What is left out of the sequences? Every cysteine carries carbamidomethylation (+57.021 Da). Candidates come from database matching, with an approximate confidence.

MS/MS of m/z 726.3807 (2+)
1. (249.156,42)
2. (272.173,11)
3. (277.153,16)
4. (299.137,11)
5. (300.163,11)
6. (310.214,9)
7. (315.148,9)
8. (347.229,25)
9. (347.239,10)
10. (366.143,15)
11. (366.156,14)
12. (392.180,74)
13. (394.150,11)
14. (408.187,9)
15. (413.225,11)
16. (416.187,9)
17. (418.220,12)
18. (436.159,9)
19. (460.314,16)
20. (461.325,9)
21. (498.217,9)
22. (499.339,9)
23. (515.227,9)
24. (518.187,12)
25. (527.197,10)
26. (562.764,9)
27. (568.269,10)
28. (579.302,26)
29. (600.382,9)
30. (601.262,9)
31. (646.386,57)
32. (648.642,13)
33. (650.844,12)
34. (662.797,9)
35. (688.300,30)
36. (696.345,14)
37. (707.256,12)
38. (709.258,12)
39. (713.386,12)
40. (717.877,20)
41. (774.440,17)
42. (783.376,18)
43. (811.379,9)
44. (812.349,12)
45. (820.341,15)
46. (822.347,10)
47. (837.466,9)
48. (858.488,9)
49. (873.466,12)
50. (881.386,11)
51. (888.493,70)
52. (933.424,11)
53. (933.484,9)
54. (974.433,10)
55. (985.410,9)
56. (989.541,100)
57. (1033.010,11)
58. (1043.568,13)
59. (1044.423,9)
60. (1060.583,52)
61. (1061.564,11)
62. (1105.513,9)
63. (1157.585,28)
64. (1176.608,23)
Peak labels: 347.23 y3 | 460.31 y4 | 646.39 y5 | 774.44 y6 | 888.49 y7 | 989.54 y8 | 1060.58 y9 | 277.15 b2 | 392.18 b3 | 1105.51 b9 | 1043.57 y9-NH3 | 1157.59 y10-H2O | 579.30 y10-H2O²⁺ | 974.43 b8-H2O | 249.16 a2 | 717.88 p-NH3²⁺
Possible identities:
#1 YLDATNQWISLK: confident, 99%
Mods: none
Mass error: +0.8 ppm
Intensity explained: 51%
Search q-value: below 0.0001
Residues whose order the peaks leave open: Y1-L2, S10-K12

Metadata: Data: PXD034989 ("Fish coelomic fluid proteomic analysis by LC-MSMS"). enzyme=trypsin. The instrument in this experiment was timsTOF Pro.